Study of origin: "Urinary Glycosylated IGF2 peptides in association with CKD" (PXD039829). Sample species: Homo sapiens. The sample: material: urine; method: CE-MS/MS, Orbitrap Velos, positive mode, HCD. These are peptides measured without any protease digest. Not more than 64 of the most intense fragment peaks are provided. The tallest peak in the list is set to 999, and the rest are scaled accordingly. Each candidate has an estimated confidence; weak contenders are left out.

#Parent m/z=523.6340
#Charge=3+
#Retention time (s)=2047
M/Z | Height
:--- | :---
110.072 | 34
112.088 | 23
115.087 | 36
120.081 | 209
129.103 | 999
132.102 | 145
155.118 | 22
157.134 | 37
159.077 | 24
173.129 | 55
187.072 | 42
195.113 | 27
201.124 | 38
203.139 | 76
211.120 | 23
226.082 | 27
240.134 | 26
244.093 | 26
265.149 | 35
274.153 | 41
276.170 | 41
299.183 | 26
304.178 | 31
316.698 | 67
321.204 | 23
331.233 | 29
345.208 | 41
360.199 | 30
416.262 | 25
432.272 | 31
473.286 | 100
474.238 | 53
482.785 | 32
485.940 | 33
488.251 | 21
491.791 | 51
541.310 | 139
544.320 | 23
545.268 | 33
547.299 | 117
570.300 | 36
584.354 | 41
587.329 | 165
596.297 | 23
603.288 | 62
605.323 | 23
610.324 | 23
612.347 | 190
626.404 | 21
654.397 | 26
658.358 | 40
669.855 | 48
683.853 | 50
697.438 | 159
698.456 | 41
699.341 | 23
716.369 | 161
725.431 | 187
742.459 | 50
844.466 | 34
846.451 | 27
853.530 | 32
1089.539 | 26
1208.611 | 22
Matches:
  AARLEALKENGGARL | high
Chemical formula: C66H117N23O21
Calculated monoisotopic mass: 1567.8794 Da
Matched intensity: 36%
Bond coverage: 9 of 14
Source protein: Apolipoprotein A-I (APOA1, P02647)
Position in protein: 199-213
Precursor neutral mass: 1567.880 Da
Explained peaks:
| m/z | ion |
|---|---|
| 112.088 | Imm-R-NH3 |
| 115.087 | a(2) |
| 132.102 | y(1) |
| 299.183 | b(3) |
| 416.262 | y(4) |
| 473.286 | y(5) |
| 482.785 | b(9)-H2O++ |
| 491.791 | b(9)++ |
| 541.310 | b(5) |
| 570.300 | y(6)-NH3 |
| 584.354 | a(6) |
| 587.329 | y(6) |
| 612.347 | b(6) |
| 697.438 | a(7) |
| 699.341 | y(7)-NH3 |
| 716.369 | y(7) |
| 725.431 | b(7) |
| 844.466 | y(8) |
| 853.530 | b(8) |
Likely also present: RFKDLGEENFKAL, charge 3, m/z 522.95; its peaks: y(2) 203.139, b(2) 304.178, y(3) 331.233, b(3) 432.272, b(4) 547.299, b(7) 846.451, b(9) 1089.539